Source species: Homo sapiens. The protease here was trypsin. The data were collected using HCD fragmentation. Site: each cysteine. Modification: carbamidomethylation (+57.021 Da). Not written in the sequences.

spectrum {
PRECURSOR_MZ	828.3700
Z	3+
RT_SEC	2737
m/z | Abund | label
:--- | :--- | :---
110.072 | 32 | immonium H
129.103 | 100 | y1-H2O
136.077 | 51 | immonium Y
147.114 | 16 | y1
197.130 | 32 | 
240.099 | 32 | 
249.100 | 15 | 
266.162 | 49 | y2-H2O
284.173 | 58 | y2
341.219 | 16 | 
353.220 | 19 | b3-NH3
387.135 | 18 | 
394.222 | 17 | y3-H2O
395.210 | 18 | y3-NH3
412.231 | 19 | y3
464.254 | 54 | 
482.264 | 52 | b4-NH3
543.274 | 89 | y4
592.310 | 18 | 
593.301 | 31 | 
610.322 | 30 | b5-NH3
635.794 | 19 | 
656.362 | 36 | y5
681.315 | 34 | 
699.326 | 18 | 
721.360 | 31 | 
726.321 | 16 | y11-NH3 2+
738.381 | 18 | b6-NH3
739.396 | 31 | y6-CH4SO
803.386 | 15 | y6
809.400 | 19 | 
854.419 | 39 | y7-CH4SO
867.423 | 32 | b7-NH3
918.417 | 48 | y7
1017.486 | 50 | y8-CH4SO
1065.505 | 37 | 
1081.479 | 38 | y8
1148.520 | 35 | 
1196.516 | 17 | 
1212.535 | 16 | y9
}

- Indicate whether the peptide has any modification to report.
  Yes, it carries oxidation on M14.

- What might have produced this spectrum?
  1) QLKEQQEMQQMYDM[Oxidation]IMQHK, good, 90%

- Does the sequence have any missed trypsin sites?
  Yes, 1: after K3.

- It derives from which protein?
  SURP and G-patch domain-containing protein 1 (SUGP1, Q8IWZ8), residues 444 to 462.